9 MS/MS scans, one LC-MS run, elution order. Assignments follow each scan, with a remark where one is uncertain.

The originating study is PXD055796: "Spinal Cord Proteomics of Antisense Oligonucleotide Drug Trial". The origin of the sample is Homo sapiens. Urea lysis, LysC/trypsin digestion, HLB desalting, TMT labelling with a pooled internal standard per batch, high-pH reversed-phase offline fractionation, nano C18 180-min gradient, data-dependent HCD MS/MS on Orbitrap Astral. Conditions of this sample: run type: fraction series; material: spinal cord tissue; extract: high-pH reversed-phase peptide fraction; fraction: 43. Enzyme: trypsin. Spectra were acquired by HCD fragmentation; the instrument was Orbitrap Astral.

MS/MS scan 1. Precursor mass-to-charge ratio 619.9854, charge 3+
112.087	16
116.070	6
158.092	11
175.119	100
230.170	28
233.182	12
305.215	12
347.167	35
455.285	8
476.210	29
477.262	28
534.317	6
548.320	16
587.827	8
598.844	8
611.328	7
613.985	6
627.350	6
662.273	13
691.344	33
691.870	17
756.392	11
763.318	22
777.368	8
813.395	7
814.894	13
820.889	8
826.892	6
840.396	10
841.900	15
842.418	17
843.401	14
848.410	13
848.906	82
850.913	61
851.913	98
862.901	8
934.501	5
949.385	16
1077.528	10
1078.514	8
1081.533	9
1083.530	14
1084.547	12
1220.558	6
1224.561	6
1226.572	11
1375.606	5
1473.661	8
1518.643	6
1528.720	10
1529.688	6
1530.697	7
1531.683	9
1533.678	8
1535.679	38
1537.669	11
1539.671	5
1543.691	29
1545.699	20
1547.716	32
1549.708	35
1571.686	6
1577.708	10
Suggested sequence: [TMTpro]-GDK[TMTpro]GETGEQ[Deamidated]GDR (almost certain, 99%)
Peaks accounted for:
112.087	16	R-NH3 immonium
116.070	6	unassigned
158.092	11	y1-NH3
175.119	100	y1
230.170	28	unassigned
233.182	12	unassigned
305.215	12	cleaved tag
347.167	35	y3
455.285	8	b3^2+
476.210	29	y4
477.262	28	b2
534.317	6	unassigned
548.320	16	b5^2+
587.827	8	unassigned
598.844	8	b6^2+
611.328	7	unassigned
613.985	6	precursor-H2O^3+
627.350	6	b7^2+
662.273	13	y6
691.344	33	y10^2+
691.870	17	b8^2+
756.392	11	b9^2+
763.318	22	y7
777.368	8	unassigned
813.395	7	unassigned
814.894	13	unassigned
820.889	8	unassigned
826.892	6	unassigned
840.396	10	unassigned
841.900	15	unassigned
842.418	17	b11^2+
843.401	14	unassigned
848.410	13	unassigned
848.906	82	unassigned
850.913	61	unassigned
851.913	98	unassigned
862.901	8	unassigned
934.501	5	unassigned
949.385	16	y9
1077.528	10	unassigned
1078.514	8	unassigned
1081.533	9	unassigned
1083.530	14	unassigned
1084.547	12	unassigned
1220.558	6	unassigned
1224.561	6	unassigned
1226.572	11	unassigned
1375.606	5	unassigned
1473.661	8	unassigned
1518.643	6	unassigned
1528.720	10	unassigned
1529.688	6	unassigned
1530.697	7	unassigned
1531.683	9	unassigned
1533.678	8	unassigned
1535.679	38	unassigned
1537.669	11	unassigned
1539.671	5	unassigned
1543.691	29	unassigned
1545.699	20	unassigned
1547.716	32	unassigned
1549.708	35	unassigned
1571.686	6	unassigned
1577.708	10	unassigned

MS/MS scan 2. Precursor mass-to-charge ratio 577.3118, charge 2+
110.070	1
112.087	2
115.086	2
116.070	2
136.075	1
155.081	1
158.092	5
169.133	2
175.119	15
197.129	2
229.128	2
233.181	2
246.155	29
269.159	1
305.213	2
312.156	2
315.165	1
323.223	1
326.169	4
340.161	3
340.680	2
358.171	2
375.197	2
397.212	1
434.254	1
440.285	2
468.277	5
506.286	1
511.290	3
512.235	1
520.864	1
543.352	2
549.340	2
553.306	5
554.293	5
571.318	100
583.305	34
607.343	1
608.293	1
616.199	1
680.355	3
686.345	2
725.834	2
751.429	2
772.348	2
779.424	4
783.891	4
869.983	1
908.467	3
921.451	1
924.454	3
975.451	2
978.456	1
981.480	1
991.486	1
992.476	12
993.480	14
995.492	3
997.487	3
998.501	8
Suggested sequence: [TMTpro]-YDPVEAR (almost certain, 99%)
Peaks accounted for:
110.070	1	unassigned
112.087	2	R-NH3 immonium
115.086	2	unassigned
116.070	2	unassigned
136.075	1	Y immonium
155.081	1	unassigned
158.092	5	y1-NH3
169.133	2	int(PV-CO)
175.119	15	y1
197.129	2	int(PV)
229.128	2	y2-NH3
233.181	2	unassigned
246.155	29	y2
269.159	1	unassigned
305.213	2	cleaved tag
312.156	2	int(DPV)
315.165	1	unassigned
323.223	1	unassigned
326.169	4	int(PVE)
340.161	3	unassigned
340.680	2	unassigned
358.171	2	y3-NH3
375.197	2	y3
397.212	1	unassigned
434.254	1	unassigned
440.285	2	a1
468.277	5	b1
506.286	1	unassigned
511.290	3	unassigned
512.235	1	unassigned
520.864	1	unassigned
543.352	2	unassigned
549.340	2	unassigned
553.306	5	y5-H2O
554.293	5	y5-NH3
571.318	100	y5
583.305	34	b2
607.343	1	unassigned
608.293	1	unassigned
616.199	1	unassigned
680.355	3	b3
686.345	2	y6
725.834	2	unassigned
751.429	2	a4
772.348	2	unassigned
779.424	4	b4
783.891	4	unassigned
869.983	1	unassigned
908.467	3	b5
921.451	1	unassigned
924.454	3	unassigned
975.451	2	unassigned
978.456	1	unassigned
981.480	1	unassigned
991.486	1	unassigned
992.476	12	unassigned
993.480	14	unassigned
995.492	3	unassigned
997.487	3	unassigned
998.501	8	unassigned

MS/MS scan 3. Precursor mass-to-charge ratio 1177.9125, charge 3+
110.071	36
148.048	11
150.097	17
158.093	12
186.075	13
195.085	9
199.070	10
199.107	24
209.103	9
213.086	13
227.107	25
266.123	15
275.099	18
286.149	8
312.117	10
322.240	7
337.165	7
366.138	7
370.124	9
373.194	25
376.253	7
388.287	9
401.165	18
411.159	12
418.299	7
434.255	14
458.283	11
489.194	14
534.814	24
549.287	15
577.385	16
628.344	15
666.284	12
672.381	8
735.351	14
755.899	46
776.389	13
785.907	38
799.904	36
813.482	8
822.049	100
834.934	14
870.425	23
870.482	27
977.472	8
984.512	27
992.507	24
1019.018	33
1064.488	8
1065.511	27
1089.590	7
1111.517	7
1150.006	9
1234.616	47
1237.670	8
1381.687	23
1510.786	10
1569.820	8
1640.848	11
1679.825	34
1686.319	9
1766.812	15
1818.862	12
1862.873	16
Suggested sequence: [TMTpro]-EDK[TMTpro]SPSEESAPTTSPESVSGSVPSSGSSGR with an M+1 precursor (highly likely, 90%)
Peaks accounted for:
110.071	36	unassigned
148.048	11	unassigned
150.097	17	unassigned
158.093	12	y1-NH3
186.075	13	unassigned
195.085	9	unassigned
199.070	10	unassigned
199.107	24	unassigned
209.103	9	unassigned
213.086	13	unassigned
227.107	25	unassigned
266.123	15	unassigned
275.099	18	unassigned
286.149	8	unassigned
312.117	10	unassigned
322.240	7	unassigned
337.165	7	unassigned
366.138	7	unassigned
370.124	9	unassigned
373.194	25	unassigned
376.253	7	unassigned
388.287	9	unassigned
401.165	18	int(SPSE)
411.159	12	unassigned
418.299	7	unassigned
434.255	14	b1
458.283	11	unassigned
489.194	14	unassigned
534.814	24	b4^2+
549.287	15	b2
577.385	16	unassigned
628.344	15	unassigned
666.284	12	unassigned
672.381	8	unassigned
735.351	14	unassigned
755.899	46	b8^2+
776.389	13	unassigned
785.907	38	unassigned
799.904	36	unassigned
813.482	8	unassigned
822.049	100	unassigned
834.934	14	b10^2+
870.425	23	unassigned
870.482	27	unassigned
977.472	8	y11
984.512	27	b13^2+
992.507	24	unassigned
1019.018	33	b14-H2O^2+
1064.488	8	y12
1065.511	27	unassigned
1089.590	7	unassigned
1111.517	7	unassigned
1150.006	9	unassigned
1234.616	47	unassigned
1237.670	8	unassigned
1381.687	23	unassigned
1510.786	10	b8
1569.820	8	unassigned
1640.848	11	unassigned
1679.825	34	unassigned
1686.319	9	unassigned
1766.812	15	unassigned
1818.862	12	unassigned
1862.873	16	y20

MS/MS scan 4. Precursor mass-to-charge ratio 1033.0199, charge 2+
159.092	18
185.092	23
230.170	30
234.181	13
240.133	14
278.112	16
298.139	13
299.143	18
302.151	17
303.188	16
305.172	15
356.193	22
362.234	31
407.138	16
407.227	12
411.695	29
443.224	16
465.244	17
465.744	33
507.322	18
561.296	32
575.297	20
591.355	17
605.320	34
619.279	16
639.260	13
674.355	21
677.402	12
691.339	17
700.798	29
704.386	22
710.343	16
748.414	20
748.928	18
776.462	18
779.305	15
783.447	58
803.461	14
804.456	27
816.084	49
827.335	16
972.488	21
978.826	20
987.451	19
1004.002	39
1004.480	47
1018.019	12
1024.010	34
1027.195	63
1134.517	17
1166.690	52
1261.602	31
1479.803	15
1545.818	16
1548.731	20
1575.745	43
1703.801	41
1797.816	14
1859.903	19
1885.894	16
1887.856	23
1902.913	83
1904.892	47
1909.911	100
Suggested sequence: [TMTpro]-GQDVVQEWQETSPTR with an M+1 precursor (more likely than not, 75%)
Peaks accounted for:
159.092	18	W immonium
185.092	23	unassigned
230.170	30	unassigned
234.181	13	unassigned
240.133	14	unassigned
278.112	16	unassigned
298.139	13	unassigned
299.143	18	unassigned
302.151	17	unassigned
303.188	16	unassigned
305.172	15	unassigned
356.193	22	y3-NH3
362.234	31	b1
407.138	16	unassigned
407.227	12	unassigned
411.695	29	unassigned
443.224	16	y4-NH3
465.244	17	unassigned
465.744	33	unassigned
507.322	18	unassigned
561.296	32	y5
575.297	20	unassigned
591.355	17	unassigned
605.320	34	b3
619.279	16	unassigned
639.260	13	unassigned
674.355	21	unassigned
677.402	12	unassigned
691.339	17	unassigned
700.798	29	unassigned
704.386	22	b4
710.343	16	unassigned
748.414	20	unassigned
748.928	18	unassigned
776.462	18	unassigned
779.305	15	unassigned
783.447	58	unassigned
803.461	14	b5
804.456	27	unassigned
816.084	49	unassigned
827.335	16	unassigned
972.488	21	unassigned
978.826	20	unassigned
987.451	19	y8-NH3
1004.002	39	unassigned
1004.480	47	y8
1018.019	12	unassigned
1024.010	34	precursor-NH3^2+
1027.195	63	unassigned
1134.517	17	unassigned
1166.690	52	unassigned
1261.602	31	unassigned
1479.803	15	unassigned
1545.818	16	unassigned
1548.731	20	unassigned
1575.745	43	unassigned
1703.801	41	unassigned
1797.816	14	unassigned
1859.903	19	unassigned
1885.894	16	unassigned
1887.856	23	unassigned
1902.913	83	unassigned
1904.892	47	unassigned
1909.911	100	unassigned

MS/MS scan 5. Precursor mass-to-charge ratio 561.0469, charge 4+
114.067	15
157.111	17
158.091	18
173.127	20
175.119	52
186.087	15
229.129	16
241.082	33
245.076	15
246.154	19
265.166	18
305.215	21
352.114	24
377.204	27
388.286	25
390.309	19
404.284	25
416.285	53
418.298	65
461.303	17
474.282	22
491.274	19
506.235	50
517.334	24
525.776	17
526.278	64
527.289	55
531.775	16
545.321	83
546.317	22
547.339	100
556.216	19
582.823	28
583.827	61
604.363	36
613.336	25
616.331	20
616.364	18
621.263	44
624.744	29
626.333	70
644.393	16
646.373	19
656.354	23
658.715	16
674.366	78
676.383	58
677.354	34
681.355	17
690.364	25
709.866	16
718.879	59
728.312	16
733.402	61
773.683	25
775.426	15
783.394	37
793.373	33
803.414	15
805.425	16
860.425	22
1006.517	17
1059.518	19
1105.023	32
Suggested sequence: [TMTpro]-LEEEGQSLK[TMTpro]D[Dehydrated]EM[Oxidation]AR (about even, 55%); or [TMTpro]-LEEEGQSLK[TMTpro]DE[Dehydrated]M[Oxidation]AR (less likely, 35%)
Peaks accounted for for the leading candidate:
114.067	15	unassigned
157.111	17	unassigned
158.091	18	y1-NH3
173.127	20	unassigned
175.119	52	y1
186.087	15	unassigned
229.129	16	y2-NH3
241.082	33	unassigned
245.076	15	unassigned
246.154	19	y2
265.166	18	unassigned
305.215	21	cleaved tag
352.114	24	unassigned
377.204	27	unassigned
388.286	25	unassigned
390.309	19	a1
404.284	25	unassigned
416.285	53	unassigned
418.298	65	b1
461.303	17	unassigned
474.282	22	unassigned
491.274	19	unassigned
506.235	50	unassigned
517.334	24	unassigned
525.776	17	unassigned
526.278	64	y6^2+
527.289	55	unassigned
531.775	16	unassigned
545.321	83	unassigned
546.317	22	unassigned
547.339	100	b2
556.216	19	unassigned
582.823	28	y7^2+
583.827	61	unassigned
604.363	36	unassigned
613.336	25	unassigned
616.331	20	unassigned
616.364	18	unassigned
621.263	44	unassigned
624.744	29	unassigned
626.333	70	y8^2+
644.393	16	unassigned
646.373	19	unassigned
656.354	23	unassigned
658.715	16	unassigned
674.366	78	unassigned
676.383	58	b3
677.354	34	unassigned
681.355	17	y9-H2O^2+
690.364	25	y9^2+
709.866	16	y10-H2O^2+
718.879	59	y10^2+
728.312	16	unassigned
733.402	61	unassigned
773.683	25	unassigned
775.426	15	unassigned
783.394	37	y11^2+
793.373	33	unassigned
803.414	15	unassigned
805.425	16	b4
860.425	22	unassigned
1006.517	17	unassigned
1059.518	19	b7-H2O
1105.023	32	unassigned

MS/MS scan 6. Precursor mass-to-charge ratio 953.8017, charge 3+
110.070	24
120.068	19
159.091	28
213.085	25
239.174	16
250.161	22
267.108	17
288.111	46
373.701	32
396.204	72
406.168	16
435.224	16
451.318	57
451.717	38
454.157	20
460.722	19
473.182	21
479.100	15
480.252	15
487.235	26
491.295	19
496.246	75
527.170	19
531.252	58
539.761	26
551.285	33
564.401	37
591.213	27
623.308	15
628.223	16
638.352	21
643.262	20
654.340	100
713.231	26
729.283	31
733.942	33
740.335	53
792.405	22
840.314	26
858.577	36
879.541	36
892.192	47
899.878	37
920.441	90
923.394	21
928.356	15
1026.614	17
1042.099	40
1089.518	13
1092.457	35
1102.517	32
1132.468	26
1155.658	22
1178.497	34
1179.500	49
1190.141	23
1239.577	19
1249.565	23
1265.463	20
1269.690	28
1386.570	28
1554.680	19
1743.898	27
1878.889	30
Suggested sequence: [TMTpro]-YGEHEASPDN[Deamidated]GQNEFSDIIK[TMTpro] (highly likely, 85%)
Peaks accounted for:
110.070	24	H immonium
120.068	19	unassigned
159.091	28	unassigned
213.085	25	unassigned
239.174	16	unassigned
250.161	22	unassigned
267.108	17	unassigned
288.111	46	unassigned
373.701	32	unassigned
396.204	72	b4^2+
406.168	16	unassigned
435.224	16	unassigned
451.318	57	y1
451.717	38	b5-H2O^2+
454.157	20	unassigned
460.722	19	b5^2+
473.182	21	unassigned
479.100	15	unassigned
480.252	15	unassigned
487.235	26	b6-H2O^2+
491.295	19	unassigned
496.246	75	b6^2+
527.170	19	unassigned
531.252	58	unassigned
539.761	26	b7^2+
551.285	33	unassigned
564.401	37	y2
591.213	27	unassigned
623.308	15	unassigned
628.223	16	unassigned
638.352	21	unassigned
643.262	20	unassigned
654.340	100	b3
713.231	26	unassigned
729.283	31	unassigned
733.942	33	unassigned
740.335	53	unassigned
792.405	22	unassigned
840.314	26	unassigned
858.577	36	unassigned
879.541	36	y5
892.192	47	unassigned
899.878	37	unassigned
920.441	90	b5
923.394	21	unassigned
928.356	15	unassigned
1026.614	17	y6
1042.099	40	unassigned
1089.518	13	unassigned
1092.457	35	unassigned
1102.517	32	unassigned
1132.468	26	unassigned
1155.658	22	y7
1178.497	34	unassigned
1179.500	49	unassigned
1190.141	23	unassigned
1239.577	19	unassigned
1249.565	23	unassigned
1265.463	20	unassigned
1269.690	28	y8
1386.570	28	unassigned
1554.680	19	unassigned
1743.898	27	unassigned
1878.889	30	unassigned

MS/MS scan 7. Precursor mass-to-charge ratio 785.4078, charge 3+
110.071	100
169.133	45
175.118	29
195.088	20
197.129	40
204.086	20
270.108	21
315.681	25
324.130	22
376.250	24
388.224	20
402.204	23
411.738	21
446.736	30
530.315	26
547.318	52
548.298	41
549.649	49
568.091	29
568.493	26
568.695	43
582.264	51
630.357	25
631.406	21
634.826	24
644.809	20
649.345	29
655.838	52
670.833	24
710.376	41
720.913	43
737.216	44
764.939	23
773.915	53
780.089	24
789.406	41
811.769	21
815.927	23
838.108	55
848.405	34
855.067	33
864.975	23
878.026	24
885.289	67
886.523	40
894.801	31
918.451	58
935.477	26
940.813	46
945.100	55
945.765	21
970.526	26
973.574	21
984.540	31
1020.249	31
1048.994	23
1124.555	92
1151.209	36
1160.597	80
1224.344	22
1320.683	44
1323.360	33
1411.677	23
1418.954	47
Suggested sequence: [TMTpro]-AGDTREVPVYIGEDSTIAR with an M+1 precursor (highly likely, 90%)
Peaks accounted for:
110.071	100	unassigned
169.133	45	unassigned
175.118	29	y1
195.088	20	unassigned
197.129	40	unassigned
204.086	20	unassigned
270.108	21	unassigned
315.681	25	unassigned
324.130	22	unassigned
376.250	24	b1
388.224	20	unassigned
402.204	23	unassigned
411.738	21	unassigned
446.736	30	unassigned
530.315	26	unassigned
547.318	52	y5
548.298	41	b3
549.649	49	unassigned
568.091	29	unassigned
568.493	26	unassigned
568.695	43	unassigned
582.264	51	unassigned
630.357	25	unassigned
631.406	21	unassigned
634.826	24	unassigned
644.809	20	unassigned
649.345	29	b4
655.838	52	unassigned
670.833	24	unassigned
710.376	41	y13^2+
720.913	43	unassigned
737.216	44	unassigned
764.939	23	unassigned
773.915	53	unassigned
780.089	24	unassigned
789.406	41	unassigned
811.769	21	unassigned
815.927	23	unassigned
838.108	55	unassigned
848.405	34	y8
855.067	33	unassigned
864.975	23	unassigned
878.026	24	unassigned
885.289	67	unassigned
886.523	40	unassigned
894.801	31	unassigned
918.451	58	unassigned
935.477	26	unassigned
940.813	46	unassigned
945.100	55	unassigned
945.765	21	unassigned
970.526	26	unassigned
973.574	21	unassigned
984.540	31	unassigned
1020.249	31	unassigned
1048.994	23	unassigned
1124.555	92	y10
1151.209	36	unassigned
1160.597	80	unassigned
1224.344	22	unassigned
1320.683	44	y12
1323.360	33	unassigned
1411.677	23	unassigned
1418.954	47	unassigned

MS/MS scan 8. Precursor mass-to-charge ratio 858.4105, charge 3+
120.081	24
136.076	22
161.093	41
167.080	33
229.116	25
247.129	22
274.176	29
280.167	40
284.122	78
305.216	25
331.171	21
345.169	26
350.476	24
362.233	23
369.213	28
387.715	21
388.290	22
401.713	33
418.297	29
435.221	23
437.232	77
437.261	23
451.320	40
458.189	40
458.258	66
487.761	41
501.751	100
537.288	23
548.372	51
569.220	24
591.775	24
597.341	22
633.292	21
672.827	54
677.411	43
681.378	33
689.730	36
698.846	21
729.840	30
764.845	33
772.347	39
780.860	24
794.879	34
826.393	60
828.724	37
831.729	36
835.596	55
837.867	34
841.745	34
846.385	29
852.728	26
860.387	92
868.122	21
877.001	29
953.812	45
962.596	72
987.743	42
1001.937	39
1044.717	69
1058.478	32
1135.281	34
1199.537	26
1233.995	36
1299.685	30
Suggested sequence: [TMTpro]-SHC[Carbamidomethyl]IAEVENDEMPADLPSLAA (almost certain, 99%)
Peaks accounted for:
120.081	24	unassigned
136.076	22	unassigned
161.093	41	y2
167.080	33	unassigned
229.116	25	unassigned
247.129	22	unassigned
274.176	29	y3
280.167	40	unassigned
284.122	78	int(PAD)
305.216	25	unassigned
331.171	21	unassigned
345.169	26	b3^2+
350.476	24	unassigned
362.233	23	unassigned
369.213	28	int(PSLA)
387.715	21	unassigned
388.290	22	unassigned
401.713	33	b4^2+
418.297	29	unassigned
435.221	23	unassigned
437.232	77	b5^2+
437.261	23	unassigned
451.320	40	unassigned
458.189	40	int(VEND)
458.258	66	y5
487.761	41	unassigned
501.751	100	b6^2+
537.288	23	unassigned
548.372	51	unassigned
569.220	24	unassigned
591.775	24	unassigned
597.341	22	unassigned
633.292	21	unassigned
672.827	54	b9^2+
677.411	43	unassigned
681.378	33	unassigned
689.730	36	unassigned
698.846	21	unassigned
729.840	30	unassigned
764.845	33	unassigned
772.347	39	unassigned
780.860	24	unassigned
794.879	34	b11^2+
826.393	60	unassigned
828.724	37	unassigned
831.729	36	unassigned
835.596	55	unassigned
837.867	34	unassigned
841.745	34	unassigned
846.385	29	unassigned
852.728	26	precursor-NH3^3+
860.387	92	b12^2+
868.122	21	unassigned
877.001	29	unassigned
953.812	45	unassigned
962.596	72	unassigned
987.743	42	unassigned
1001.937	39	b15^2+
1044.717	69	unassigned
1058.478	32	b16^2+
1135.281	34	unassigned
1199.537	26	unassigned
1233.995	36	unassigned
1299.685	30	unassigned

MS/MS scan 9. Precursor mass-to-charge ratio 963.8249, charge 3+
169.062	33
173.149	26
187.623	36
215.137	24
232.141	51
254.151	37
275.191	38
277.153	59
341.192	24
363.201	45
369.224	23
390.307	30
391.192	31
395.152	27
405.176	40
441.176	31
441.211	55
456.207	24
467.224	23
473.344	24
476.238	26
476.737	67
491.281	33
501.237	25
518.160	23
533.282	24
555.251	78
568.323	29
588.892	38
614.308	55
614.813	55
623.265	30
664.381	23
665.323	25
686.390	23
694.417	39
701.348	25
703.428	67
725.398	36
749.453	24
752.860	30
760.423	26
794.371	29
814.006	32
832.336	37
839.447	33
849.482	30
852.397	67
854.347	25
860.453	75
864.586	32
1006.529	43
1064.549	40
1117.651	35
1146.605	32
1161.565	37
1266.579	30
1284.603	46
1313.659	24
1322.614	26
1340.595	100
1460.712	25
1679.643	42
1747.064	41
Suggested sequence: [TMTpro]-GC[Carbamidomethyl]GLC[Carbamidomethyl]VLYNYLFVAGGVAPAGPDGR with an M+2 precursor (about even, 60%)
Peaks accounted for:
169.062	33	unassigned
173.149	26	unassigned
187.623	36	unassigned
215.137	24	unassigned
232.141	51	y2
254.151	37	unassigned
275.191	38	unassigned
277.153	59	unassigned
341.192	24	unassigned
363.201	45	unassigned
369.224	23	unassigned
390.307	30	unassigned
391.192	31	unassigned
395.152	27	unassigned
405.176	40	unassigned
441.176	31	unassigned
441.211	55	unassigned
456.207	24	unassigned
467.224	23	unassigned
473.344	24	unassigned
476.238	26	unassigned
476.737	67	unassigned
491.281	33	unassigned
501.237	25	y5
518.160	23	unassigned
533.282	24	unassigned
555.251	78	y6-NH3
568.323	29	unassigned
588.892	38	unassigned
614.308	55	unassigned
614.813	55	unassigned
623.265	30	unassigned
664.381	23	unassigned
665.323	25	unassigned
686.390	23	unassigned
694.417	39	unassigned
701.348	25	unassigned
703.428	67	unassigned
725.398	36	unassigned
749.453	24	unassigned
752.860	30	unassigned
760.423	26	unassigned
794.371	29	unassigned
814.006	32	unassigned
832.336	37	unassigned
839.447	33	y9
849.482	30	unassigned
852.397	67	b5
854.347	25	unassigned
860.453	75	unassigned
864.586	32	unassigned
1006.529	43	unassigned
1064.549	40	b7
1117.651	35	unassigned
1146.605	32	unassigned
1161.565	37	unassigned
1266.579	30	unassigned
1284.603	46	unassigned
1313.659	24	unassigned
1322.614	26	unassigned
1340.595	100	unassigned
1460.712	25	unassigned
1679.643	42	unassigned
1747.064	41	unassigned